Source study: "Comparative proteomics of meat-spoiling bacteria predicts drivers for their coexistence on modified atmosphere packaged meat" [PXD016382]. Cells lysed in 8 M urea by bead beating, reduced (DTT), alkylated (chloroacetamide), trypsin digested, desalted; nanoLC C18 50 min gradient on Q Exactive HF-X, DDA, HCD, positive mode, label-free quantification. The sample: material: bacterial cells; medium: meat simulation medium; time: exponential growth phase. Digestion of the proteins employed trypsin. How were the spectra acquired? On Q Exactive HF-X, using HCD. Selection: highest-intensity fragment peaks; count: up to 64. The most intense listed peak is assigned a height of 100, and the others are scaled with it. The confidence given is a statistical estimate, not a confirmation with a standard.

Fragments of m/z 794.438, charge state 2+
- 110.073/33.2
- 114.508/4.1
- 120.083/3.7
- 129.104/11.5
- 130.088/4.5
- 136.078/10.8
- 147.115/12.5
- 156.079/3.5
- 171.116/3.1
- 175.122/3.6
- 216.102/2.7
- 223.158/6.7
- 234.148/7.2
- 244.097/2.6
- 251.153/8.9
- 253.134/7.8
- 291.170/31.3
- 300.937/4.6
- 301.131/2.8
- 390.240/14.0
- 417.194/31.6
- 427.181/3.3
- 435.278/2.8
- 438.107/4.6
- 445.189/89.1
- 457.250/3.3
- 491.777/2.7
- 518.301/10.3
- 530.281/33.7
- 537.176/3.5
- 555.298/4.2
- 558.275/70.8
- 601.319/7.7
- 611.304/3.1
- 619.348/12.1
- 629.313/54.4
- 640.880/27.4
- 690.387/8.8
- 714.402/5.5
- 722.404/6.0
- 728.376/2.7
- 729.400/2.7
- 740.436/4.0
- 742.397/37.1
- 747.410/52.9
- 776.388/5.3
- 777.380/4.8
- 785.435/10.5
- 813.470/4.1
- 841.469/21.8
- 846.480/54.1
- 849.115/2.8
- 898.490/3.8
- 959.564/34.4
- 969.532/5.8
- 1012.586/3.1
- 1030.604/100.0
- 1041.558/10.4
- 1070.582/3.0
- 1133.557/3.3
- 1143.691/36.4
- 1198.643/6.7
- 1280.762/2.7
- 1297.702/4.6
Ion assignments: 147.115 y1, 234.148 y2, 291.170 y3, 390.240 y4, 518.301 y6, 619.348 y7, 690.387 y8, 747.410 y9, 846.480 y10, 959.564 y11, 1030.604 y12, 1143.691 y13, 640.880 y14^2, 445.189 b4, 558.275 b5, 629.313 b6, 742.397 b7, 841.469 b8, 898.490 b9, 969.532 b10, 1070.582 b11, 1198.643 b13, 1297.702 b14, 129.104 y1-18, 130.088 y1-17, 729.400 y9-18, 1012.586 y12-18, 427.181 b4-18, 611.304 b6-18, 555.298 b12-18^2, 417.194 a4, 530.281 a5, 601.319 a6, 714.402 a7, 813.470 a8, 785.435 p-18^2, 171.116 AV internal, 223.158 HI-28 internal, 251.153 HI internal, 301.131 YH internal, 435.278 HIAI internal, 110.073 Imm-H, 136.078 Imm-Y
Peptide: SGYHIAIVGATGAVGSK
Match probability: 99%
Chemical formula: C70H114N20O22
Matched intensity: 91%
Protein: Aspartate-semialdehyde dehydrogenase (asd, A0AAW8R7L7)